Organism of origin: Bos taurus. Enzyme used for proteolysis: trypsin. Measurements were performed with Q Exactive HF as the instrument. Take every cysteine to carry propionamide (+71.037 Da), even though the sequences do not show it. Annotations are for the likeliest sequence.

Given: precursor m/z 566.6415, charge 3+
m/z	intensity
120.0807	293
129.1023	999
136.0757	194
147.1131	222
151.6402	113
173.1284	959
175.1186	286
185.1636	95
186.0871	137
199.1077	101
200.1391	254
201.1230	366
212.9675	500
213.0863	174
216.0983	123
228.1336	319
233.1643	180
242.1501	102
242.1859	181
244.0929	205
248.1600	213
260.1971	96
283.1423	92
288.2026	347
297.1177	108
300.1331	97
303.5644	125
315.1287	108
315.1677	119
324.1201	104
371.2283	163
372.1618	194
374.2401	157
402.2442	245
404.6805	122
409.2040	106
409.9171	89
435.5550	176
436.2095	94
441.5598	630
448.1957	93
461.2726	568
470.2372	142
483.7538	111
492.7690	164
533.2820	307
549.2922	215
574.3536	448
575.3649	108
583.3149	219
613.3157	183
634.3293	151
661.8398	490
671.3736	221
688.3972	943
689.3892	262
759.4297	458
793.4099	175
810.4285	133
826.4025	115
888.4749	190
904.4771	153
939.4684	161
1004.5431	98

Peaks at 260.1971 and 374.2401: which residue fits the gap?
Subtraction gives 114.0430, which matches the residue mass of asparagine (N) (114.0429).

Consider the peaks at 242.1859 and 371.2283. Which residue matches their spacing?
They sit 129.0424 apart, and that matches glutamate (E) (residue mass 129.0426).

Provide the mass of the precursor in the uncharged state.
1696.903 Da, which is the difference m/z − 1.00728 multiplied by 3.

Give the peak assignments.
y1-H2O = 129.1023, y6 = 688.3972, y4 = 461.2726, y7 = 759.4297, y5 = 574.3536, y1 = 147.1131, y6-NH3 = 671.3736, b5 = 583.3149, y10-H2O++ = 549.2922, y8 = 888.4749, b2 = 242.1859, b7-NH3 = 793.4099, b3 = 371.2283, b8 = 939.4684, y3 = 374.2401, b8++ = 470.2372, b7 = 810.4285, int. NLS = 315.1677, int. NEA-H2O = 297.1177, int. NEA = 315.1287, y2 = 260.1971

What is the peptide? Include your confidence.
LKEPDLNEANLSNLK [0.99]

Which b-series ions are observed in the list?
b2, b3, b5, b7 and b8.

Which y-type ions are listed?
y1, y2, y3, y4, y5, y6, y7 and y8.

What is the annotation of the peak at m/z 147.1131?
m/z 147.1131 = y1; the last residue (K), charge 1+.